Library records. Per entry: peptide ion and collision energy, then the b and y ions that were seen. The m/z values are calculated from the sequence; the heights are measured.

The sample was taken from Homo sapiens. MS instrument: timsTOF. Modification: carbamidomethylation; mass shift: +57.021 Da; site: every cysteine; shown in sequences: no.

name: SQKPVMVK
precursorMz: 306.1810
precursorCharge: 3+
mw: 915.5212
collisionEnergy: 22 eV
msms:
  216.098: 0.55  # b2
  377.222: 1.00  # y3
  415.252: 0.42  # y7++
  441.246: 0.49  # b4
  476.290: 0.35  # y4
  573.343: 0.39  # y5

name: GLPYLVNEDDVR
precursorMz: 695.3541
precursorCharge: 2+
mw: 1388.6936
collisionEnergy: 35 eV
msms:
  268.166: 0.14  # b3
  274.187: 0.41  # y2
  389.214: 0.29  # y3
  431.229: 0.23  # b4
  504.241: 0.55  # y4
  544.313: 0.45  # b5
  633.284: 0.46  # y5
  643.381: 0.21  # b6
  747.327: 0.49  # y6
  846.395: 0.63  # y7
  886.467: 0.34  # b8
  959.479: 1.00  # y8
  1122.543: 0.39  # y9
  1219.595: 0.21  # y10

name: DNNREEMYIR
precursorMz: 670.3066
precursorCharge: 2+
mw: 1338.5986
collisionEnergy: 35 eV
msms:
  451.266: 0.49  # y3
  582.307: 0.51  # y4
  629.264: 0.42  # b5
  711.349: 0.80  # y5
  758.306: 0.65  # b6
  840.392: 1.00  # y6
  889.347: 0.29  # b7
  1052.410: 0.37  # b8
  1165.494: 0.39  # b9

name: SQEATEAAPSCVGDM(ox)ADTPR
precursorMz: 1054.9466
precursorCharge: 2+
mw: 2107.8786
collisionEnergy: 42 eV
msms:
  373.219: 0.79  # y3
  416.178: 0.46  # b4
  488.246: 0.61  # y4
  517.225: 1.00  # b5
  559.283: 0.28  # y5
  646.268: 0.41  # b6
  706.319: 0.28  # y6
  717.305: 0.62  # b7
  788.342: 0.72  # b8
  821.346: 0.63  # y7
  878.367: 0.72  # y8
  885.395: 0.37  # b9
  977.436: 0.54  # y9
  1137.466: 0.19  # y10
  1224.498: 0.46  # y11
  1231.526: 0.44  # b12
  1321.551: 0.75  # y12
  1392.588: 0.46  # y13
  1403.574: 0.44  # b14
  1463.625: 0.50  # y14

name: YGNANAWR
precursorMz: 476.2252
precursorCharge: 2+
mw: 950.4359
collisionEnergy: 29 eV
msms:
  221.092: 0.17  # b2
  335.135: 0.12  # b3
  361.198: 0.21  # y2
  406.172: 0.12  # b4
  432.235: 0.26  # y3
  520.215: 0.10  # b5
  546.278: 0.80  # y4
  617.315: 0.16  # y5
  731.358: 0.70  # y6
  788.380: 1.00  # y7

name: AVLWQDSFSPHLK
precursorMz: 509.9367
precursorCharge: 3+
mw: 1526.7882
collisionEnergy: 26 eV
msms:
  494.309: 0.84  # y4
  529.767: 0.78  # y9++
  581.341: 0.60  # y5
  598.335: 0.92  # b5
  679.349: 0.86  # y11++
  728.409: 0.81  # y6
  815.441: 0.65  # y7
  930.468: 1.00  # y8
  1058.526: 0.60  # y9

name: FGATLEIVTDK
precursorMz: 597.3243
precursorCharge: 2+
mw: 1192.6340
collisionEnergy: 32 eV
msms:
  205.097: 0.24  # b2
  262.140: 0.21  # y2
  276.134: 0.25  # b3
  363.187: 0.47  # y3
  377.182: 0.23  # b4
  462.256: 0.62  # y4
  490.266: 0.19  # b5
  575.340: 0.44  # y5
  619.309: 0.07  # b6
  704.383: 1.00  # y6
  732.393: 0.10  # b7
  817.467: 0.63  # y7
  918.514: 0.17  # y8
  932.509: 0.15  # b9
  989.551: 0.15  # y9
  1046.573: 0.47  # y10
  1047.536: 0.21  # b10

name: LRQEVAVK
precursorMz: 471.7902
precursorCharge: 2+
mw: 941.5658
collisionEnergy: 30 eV
msms:
  246.181: 0.07  # y2
  270.192: 0.06  # b2
  317.218: 0.09  # y3
  398.251: 0.06  # b3
  416.287: 0.09  # y4
  527.294: 0.47  # b4
  545.329: 0.22  # y5
  626.362: 0.19  # b5
  673.388: 0.05  # y6
  697.399: 1.00  # b6
  796.468: 0.62  # b7